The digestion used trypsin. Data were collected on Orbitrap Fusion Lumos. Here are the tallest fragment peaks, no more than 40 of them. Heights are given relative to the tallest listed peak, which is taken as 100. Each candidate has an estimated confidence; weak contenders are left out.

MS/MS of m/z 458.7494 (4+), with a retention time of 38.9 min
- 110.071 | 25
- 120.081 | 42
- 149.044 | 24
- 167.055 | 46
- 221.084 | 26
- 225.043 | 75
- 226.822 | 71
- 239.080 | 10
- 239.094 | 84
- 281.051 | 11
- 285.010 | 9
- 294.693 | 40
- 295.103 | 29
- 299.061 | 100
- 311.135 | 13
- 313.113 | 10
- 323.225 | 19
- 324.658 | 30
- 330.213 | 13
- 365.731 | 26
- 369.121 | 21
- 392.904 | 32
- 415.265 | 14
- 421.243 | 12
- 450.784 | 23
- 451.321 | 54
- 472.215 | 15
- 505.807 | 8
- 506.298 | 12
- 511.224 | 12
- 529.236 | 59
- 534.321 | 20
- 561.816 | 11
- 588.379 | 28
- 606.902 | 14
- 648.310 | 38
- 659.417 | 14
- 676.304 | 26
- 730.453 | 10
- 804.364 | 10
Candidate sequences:
1. ERGEGFQQAVAAHK[TMTpro]: secure, 99%
Formula: C73[13C]7H127N23[15N]2O24 | Monoisotopic mass: 1830.9661 Da | Mass error: +1.3 ppm | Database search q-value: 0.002 | Measured neutral mass: 1830.968 Da | Order not fixed by the main ion series: E1-E4
Explained peaks:
- 110.071 | 25 [imm H]
- 120.081 | 42 [imm F]
- 149.044 | 24 [?]
- 167.055 | 46 [?]
- 221.084 | 26 [?]
- 225.043 | 75 [?]
- 226.822 | 71 [?]
- 239.080 | 10 [?]
- 239.094 | 84 [?]
- 281.051 | 11 [?]
- 285.010 | 9 [?]
- 294.693 | 40 [y2^2]
- 295.103 | 29 [?]
- 299.061 | 100 [?]
- 311.135 | 13 [?]
- 313.113 | 10 [?]
- 323.225 | 19 [?]
- 324.658 | 30 [?]
- 330.213 | 13 [y3^2]
- 365.731 | 26 [y4^2]
- 369.121 | 21 [?]
- 392.904 | 32 [?]
- 415.265 | 14 [y5^2]
- 421.243 | 12 [?]
- 450.784 | 23 [y6^2]
- 451.321 | 54 [y1]
- 472.215 | 15 [b4]
- 505.807 | 8 [?]
- 506.298 | 12 [y7-17^2]
- 511.224 | 12 [b5-18]
- 529.236 | 59 [b5]
- 534.321 | 20 [?]
- 561.816 | 11 [?]
- 588.379 | 28 [y2]
- 606.902 | 14 [?]
- 648.310 | 38 [a6]
- 659.417 | 14 [y3]
- 676.304 | 26 [b6]
- 730.453 | 10 [y4]
- 804.364 | 10 [b7]